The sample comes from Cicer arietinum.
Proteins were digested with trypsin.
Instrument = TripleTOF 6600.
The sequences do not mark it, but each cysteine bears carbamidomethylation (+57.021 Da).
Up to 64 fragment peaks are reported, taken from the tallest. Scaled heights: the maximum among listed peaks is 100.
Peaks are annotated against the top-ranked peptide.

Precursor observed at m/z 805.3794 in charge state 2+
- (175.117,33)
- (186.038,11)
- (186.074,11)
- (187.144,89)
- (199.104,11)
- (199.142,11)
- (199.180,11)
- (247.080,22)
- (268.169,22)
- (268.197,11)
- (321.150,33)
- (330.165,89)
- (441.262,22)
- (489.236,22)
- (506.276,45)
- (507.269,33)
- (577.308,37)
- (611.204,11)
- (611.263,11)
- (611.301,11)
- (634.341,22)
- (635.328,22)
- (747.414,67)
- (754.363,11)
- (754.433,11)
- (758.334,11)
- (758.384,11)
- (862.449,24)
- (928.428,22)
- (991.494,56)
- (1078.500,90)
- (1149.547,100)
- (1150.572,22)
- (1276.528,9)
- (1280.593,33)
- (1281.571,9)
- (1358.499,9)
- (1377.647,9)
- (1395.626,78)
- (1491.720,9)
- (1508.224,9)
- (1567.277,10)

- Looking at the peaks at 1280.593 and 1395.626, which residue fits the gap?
  A gap of 115.033 fits aspartate (D), residue mass 115.027.

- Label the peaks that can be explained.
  {"175.117": "y1", "506.276": "y4", "577.308": "y5", "634.341": "y6", "747.414": "y7", "862.449": "y8", "991.494": "y9", "1078.500": "y10", "1149.547": "y11", "1280.593": "y12", "1395.626": "y13", "330.165": "b3", "321.150": "y2-NH3", "489.236": "y4-NH3", "187.144": "a2"}

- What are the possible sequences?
  TLDMASEDLGAPAYR
Probability correct: 99%
Next best: none close